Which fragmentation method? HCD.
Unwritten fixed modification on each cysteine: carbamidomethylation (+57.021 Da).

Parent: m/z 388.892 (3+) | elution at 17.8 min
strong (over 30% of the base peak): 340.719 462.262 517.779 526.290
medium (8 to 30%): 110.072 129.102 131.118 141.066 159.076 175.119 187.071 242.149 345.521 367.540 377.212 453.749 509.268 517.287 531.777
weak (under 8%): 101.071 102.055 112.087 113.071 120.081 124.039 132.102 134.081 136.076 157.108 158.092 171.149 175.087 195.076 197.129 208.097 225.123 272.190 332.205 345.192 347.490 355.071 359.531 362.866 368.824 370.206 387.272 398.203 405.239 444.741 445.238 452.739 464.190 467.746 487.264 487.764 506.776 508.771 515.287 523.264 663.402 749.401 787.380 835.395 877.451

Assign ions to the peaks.
* 462.262 = y7++
* 526.290 = y8++
* 517.779 = y8-NH3++
* 340.719 = y5++
* 175.119 = y1+
* 517.287 = y8-H2O++
* 453.749 = y7-NH3++
* 110.072 = H immonium
* 242.149 = b2+
* 101.071 = Q immonium
* 102.055 = E immonium
* 112.087 = R-NH3 immonium
* 225.123 = b2-NH3+
* 405.239 = y6++
* 387.272 = y3+
* 332.205 = y5-NH3++
* 487.764 = b8-NH3++ isotope
* 663.402 = y5-NH3+
* 487.264 = b8-NH3++
* 157.108 = y1-H2O+
* 158.092 = y1-NH3+
* 272.190 = y4++

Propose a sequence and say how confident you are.
- LQNEHRVLR | 99%